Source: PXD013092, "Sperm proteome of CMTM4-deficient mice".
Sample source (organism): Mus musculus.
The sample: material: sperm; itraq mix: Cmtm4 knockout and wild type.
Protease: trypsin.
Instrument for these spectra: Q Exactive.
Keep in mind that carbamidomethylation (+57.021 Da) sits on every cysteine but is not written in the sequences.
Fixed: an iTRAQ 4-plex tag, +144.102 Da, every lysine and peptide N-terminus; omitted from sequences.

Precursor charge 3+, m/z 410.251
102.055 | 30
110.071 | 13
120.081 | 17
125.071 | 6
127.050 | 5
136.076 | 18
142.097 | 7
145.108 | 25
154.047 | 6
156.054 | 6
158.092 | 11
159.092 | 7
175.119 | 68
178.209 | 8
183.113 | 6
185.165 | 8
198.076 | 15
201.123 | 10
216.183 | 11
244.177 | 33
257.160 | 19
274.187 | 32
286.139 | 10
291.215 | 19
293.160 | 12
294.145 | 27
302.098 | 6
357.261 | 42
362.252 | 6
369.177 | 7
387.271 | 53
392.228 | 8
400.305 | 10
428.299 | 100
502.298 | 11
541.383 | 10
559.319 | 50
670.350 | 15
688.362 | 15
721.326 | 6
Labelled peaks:
175.119,y1 +R
274.187,y2 +V
387.271,y3 +I
502.298,y4 +D
559.319,y5 +G
688.362,y6 +E
244.177,b1 +V
357.261,b2 +I
428.299,b3 +A
541.383,b4 +L
158.092,y1-NH3
257.160,y2-NH3
670.350,y6-H2O
216.183,a1
400.305,a3
286.139,internal GDI
302.098,internal EGD
102.055,immonium E
145.108,whole tag
Likeliest peptide: VIALEGDIVR
Estimated probability: 0.99
Molecular formula: C52[13C]3H97N14[15N]O16
Calculated mass: 1227.7309 Da
Backbone bonds with an ion: 9 of 9
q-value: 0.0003
Source protein: Mitochondrial inner membrane protease subunit 2 (Immp2l, Q8BPT6)
Measured neutral mass: 1227.731 Da
Order not fixed by the main ion series: none